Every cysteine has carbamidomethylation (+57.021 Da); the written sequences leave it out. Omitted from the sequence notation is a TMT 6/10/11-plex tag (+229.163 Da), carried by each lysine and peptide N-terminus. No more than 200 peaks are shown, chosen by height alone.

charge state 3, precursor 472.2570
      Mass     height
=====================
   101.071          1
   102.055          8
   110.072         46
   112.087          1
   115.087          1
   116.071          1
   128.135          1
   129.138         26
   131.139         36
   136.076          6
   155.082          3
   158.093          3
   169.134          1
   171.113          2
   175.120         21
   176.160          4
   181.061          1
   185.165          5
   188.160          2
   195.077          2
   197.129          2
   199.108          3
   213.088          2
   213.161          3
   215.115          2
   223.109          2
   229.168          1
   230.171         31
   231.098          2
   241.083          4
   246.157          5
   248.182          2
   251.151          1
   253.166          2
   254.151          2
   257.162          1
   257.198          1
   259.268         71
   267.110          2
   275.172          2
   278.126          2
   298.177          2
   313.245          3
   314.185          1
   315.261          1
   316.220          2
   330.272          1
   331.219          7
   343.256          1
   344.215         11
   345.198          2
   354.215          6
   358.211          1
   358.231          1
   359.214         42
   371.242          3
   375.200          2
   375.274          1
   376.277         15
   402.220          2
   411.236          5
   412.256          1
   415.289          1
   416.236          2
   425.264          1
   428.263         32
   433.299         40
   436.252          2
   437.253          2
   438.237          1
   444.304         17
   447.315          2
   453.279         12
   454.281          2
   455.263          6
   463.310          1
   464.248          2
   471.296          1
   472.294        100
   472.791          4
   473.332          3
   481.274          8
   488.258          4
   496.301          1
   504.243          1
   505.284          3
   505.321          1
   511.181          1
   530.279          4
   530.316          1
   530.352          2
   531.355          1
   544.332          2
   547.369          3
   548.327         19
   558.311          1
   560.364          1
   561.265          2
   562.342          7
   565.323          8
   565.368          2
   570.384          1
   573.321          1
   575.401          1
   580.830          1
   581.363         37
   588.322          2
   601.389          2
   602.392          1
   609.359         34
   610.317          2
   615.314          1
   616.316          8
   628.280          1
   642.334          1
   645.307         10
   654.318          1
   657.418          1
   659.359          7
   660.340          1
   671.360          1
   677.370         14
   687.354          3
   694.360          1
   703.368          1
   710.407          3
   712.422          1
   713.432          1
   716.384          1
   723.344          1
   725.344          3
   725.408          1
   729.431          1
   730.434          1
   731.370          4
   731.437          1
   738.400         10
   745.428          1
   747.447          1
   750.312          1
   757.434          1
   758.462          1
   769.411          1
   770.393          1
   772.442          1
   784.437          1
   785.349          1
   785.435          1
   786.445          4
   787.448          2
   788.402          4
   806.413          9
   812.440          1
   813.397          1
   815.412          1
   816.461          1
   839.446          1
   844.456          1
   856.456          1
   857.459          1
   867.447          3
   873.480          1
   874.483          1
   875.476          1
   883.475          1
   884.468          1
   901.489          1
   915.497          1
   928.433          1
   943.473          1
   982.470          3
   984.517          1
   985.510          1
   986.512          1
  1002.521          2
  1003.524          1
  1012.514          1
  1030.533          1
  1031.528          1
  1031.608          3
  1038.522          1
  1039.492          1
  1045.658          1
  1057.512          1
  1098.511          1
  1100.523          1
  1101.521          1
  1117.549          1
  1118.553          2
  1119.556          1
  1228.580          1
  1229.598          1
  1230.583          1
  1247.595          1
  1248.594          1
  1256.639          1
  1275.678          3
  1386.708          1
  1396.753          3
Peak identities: [(110.072, "imm. H"), (359.214, "b1"), (433.299, "y2"), (581.363, "a3"), (131.139, "reporter"), (609.359, "b3"), (230.171, "tag ion"), (129.138, "reporter"), (548.327, "y3"), (444.304, "a2"), (376.277, "y1"), (677.370, "y4"), (738.400, "b4"), (806.413, "y5"), (102.055, "imm. E"), (331.219, "a1"), (659.359, "y4-H2O"), (788.402, "y5-H2O"), (710.407, "a4"), (867.447, "b5"), (982.470, "b6"), (267.110, "internal HE"), (251.151, "internal IH"), (415.289, "y2-H2O"), (128.135, "reporter"), (511.181, "internal HEEN(deam)"), (660.340, "y4-NH3"), (530.316, "y3-H2O"), (943.473, "y6"), (1039.492, "b7"), (839.446, "a5")]
Best candidate: EIHEEN(deam)GK
Probability: 0.99
PTMs: deamidation on N6; Formula: C55[13C]8H101N13[15N]2O21; Theoretical neutral mass: 1413.7506 Da; Precursor mass error: -1.0 ppm; Backbone bonds with an ion: 7 of 7; Source protein: Thioredoxin reductase (trxB, P80880); Order not shown by the fragments: none

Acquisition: Sample species: Bacillus subtilis PY79. Conditions of this sample: strain: PY79; material: mature spores; extract: high pH reversed-phase peptide fraction; fraction: 1. Proteins were subjected to digestion with trypsin. Instrument for these spectra: Orbitrap Fusion.